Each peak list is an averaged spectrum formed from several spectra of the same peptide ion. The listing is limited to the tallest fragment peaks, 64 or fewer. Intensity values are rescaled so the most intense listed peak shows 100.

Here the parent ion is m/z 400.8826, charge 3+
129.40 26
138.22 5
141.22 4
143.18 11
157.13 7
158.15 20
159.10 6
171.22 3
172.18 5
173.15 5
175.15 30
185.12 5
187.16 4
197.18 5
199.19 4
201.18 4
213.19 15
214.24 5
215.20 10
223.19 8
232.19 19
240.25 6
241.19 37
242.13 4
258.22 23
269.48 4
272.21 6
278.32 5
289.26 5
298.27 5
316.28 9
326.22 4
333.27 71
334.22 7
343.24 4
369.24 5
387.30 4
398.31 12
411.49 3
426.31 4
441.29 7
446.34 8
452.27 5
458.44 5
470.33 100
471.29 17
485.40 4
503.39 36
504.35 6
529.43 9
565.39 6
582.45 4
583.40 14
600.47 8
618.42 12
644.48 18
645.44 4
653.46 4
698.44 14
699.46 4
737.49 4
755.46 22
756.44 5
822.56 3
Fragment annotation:
175.15,y1
232.19,y2
333.27,y3
446.34,y4
503.39,y5
618.42,y6
258.22,b2
470.33,b4
583.40,b5
698.44,b6
755.46,b7
158.15,y1-NH3
215.20,y2-NH3
316.28,y3-NH3
240.25,b2-H2O
241.19,b2-NH3
452.27,b4-H2O
565.39,b5-H2O
471.29,b4 isotope
504.35,y5 isotope
699.46,b6 isotope
756.44,b7 isotope
Putative peptide: TRPDIDGLTGR
Conf.: very strong, 99%
Monoisotopic mass: 1199.6258 Da; Order not fixed by the main ion series: T1-R2, P3-D4

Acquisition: The origin of the sample is Zea mays. MS/MS fragmentation: HCD. The fragment scans are low resolution (about ±0.5 m/z).